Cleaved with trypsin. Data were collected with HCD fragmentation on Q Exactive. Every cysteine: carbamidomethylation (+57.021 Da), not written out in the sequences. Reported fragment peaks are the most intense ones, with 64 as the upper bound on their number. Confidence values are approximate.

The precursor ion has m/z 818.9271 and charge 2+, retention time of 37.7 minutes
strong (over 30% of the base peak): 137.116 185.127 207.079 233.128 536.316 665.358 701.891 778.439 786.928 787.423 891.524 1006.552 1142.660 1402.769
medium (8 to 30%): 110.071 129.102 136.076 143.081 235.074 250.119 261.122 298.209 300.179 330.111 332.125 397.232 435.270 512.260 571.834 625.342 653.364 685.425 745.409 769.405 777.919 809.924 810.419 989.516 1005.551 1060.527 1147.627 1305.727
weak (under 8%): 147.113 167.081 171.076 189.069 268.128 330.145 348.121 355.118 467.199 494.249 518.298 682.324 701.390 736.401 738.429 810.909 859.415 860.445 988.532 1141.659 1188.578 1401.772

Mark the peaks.
y1 185.127
y2 298.209
y3 435.270
y4 536.316
y5 665.358
y6 778.439
y7 891.524
y8 1006.552
y9 1142.660
y9^2 571.834
y10 1305.727
y10^2 653.364
y11 1402.769
y11^2 701.891
y12^2 745.409
b2 235.074
b3 332.125
b7 859.415
y4-18 518.298
y8-18 988.532
y8-17 989.516
y12-18^2 736.401
b2-64 171.076
b3-64 268.128
b6-64 682.324
a2 207.079
prec-64^2 786.928
prec-18^2 809.924
prec-17^2 810.419
internal PY-28 233.128
internal PY 261.122
internal YK[+8.0142] 300.179
internal PYK[+8.0142] 397.232
internal PYK[+8.0142]D 512.260
internal PYK[+8.0142]DI 625.342
internal PYK[+8.0142]DIL 738.429
imm. H 110.071
imm. Y 136.076
prec-64^2+i 787.423

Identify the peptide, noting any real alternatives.
M[+15.9949]SPYK[+8.0142]DILETHLR[+10.0083]
Conf.: 99%

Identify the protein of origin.
DNA-dependent protein kinase catalytic subunit (PRKDC, P78527), residues 1408 to 1420.